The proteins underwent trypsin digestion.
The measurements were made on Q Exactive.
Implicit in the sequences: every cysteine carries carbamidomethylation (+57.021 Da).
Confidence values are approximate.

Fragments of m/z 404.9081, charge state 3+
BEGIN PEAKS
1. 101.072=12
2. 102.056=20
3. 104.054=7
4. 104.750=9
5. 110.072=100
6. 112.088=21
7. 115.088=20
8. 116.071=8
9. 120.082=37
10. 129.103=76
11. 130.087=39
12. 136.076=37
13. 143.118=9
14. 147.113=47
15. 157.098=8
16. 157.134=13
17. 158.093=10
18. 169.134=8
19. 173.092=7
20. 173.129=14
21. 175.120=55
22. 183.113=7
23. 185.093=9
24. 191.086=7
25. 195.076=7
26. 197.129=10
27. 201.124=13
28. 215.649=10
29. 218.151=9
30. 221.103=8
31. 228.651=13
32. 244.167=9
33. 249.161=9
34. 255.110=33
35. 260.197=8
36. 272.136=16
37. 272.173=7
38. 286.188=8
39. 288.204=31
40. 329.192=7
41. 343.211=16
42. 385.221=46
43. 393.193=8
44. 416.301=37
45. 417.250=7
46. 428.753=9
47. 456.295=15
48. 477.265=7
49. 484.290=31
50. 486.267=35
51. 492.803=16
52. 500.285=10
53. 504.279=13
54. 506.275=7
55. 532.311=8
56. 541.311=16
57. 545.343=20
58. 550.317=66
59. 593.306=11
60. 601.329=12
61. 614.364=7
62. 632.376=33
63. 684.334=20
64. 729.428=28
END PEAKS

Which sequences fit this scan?
IDRVPSELRK
Estimated probability: 0.99

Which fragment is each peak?
y1-H2O	129.10
y9^2	550.32
y1	147.11
b3	385.22
y1-NH3	130.09
y3	416.30
internal-SELR	486.27
y5	632.38
b4	484.29
y6	729.43
immonium R-NH3	112.09
immonium E	102.06
y4	545.34
y9-H2O^2	541.31
y8^2	492.80
a4	456.30
a2	201.12
y2-NH3	286.19
y5-H2O	614.36

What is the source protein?
Ribonucleoside-diphosphate reductase (L490_4198, A0ABR4RHX3), residues 842 to 851.

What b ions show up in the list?
b3 and b4.

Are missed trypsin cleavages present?
2 (after R3 and R9).

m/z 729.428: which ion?
Assignment for m/z 729.428: y6, i.e. the last 6 residues (PSELRK), charge 1+.